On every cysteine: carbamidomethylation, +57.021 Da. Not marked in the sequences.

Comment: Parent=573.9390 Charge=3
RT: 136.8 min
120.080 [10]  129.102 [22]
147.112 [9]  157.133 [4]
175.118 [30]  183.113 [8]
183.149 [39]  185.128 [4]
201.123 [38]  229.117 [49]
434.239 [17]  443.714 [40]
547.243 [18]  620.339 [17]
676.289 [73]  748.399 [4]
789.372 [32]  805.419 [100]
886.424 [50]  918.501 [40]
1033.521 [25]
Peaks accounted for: 175.12 [y1 +R]; 547.24 [y4 +QED]; 676.29 [y5 +E]; 789.37 [y6 +I]; 886.42 [y7 +P]; 443.71 [y7^2]; 185.13 [b2 +LA]; 157.13 [a2]
Matches:
1) LALCSMSAPIEQEDR 0.90
Mods: only the fixed ones
Molecular formula: C70H118N20O26S2
Theoretical neutral mass: 1718.7968 Da
Mass error: -0.9 ppm
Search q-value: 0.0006
Protein match: Beta sliding clamp (dnaN, P0A120)
Protein positions: 177-191
Measured neutral mass: 1718.795 Da
Order not shown by the fragments: L1-A2, L3-A8, Q12-D14

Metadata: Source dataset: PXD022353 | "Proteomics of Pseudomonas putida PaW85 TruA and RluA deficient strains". The biological source of the sample is Pseudomonas putida KT2440. Conditions of this sample: strain: PaW85 (KT2440 isogenic); material: whole cells; genotype: rluA deletion; medium: M9 glucose + casamino acids; time: mid-log phase. The digest was prepared with trypsin. The spectra were recorded on LTQ Orbitrap XL.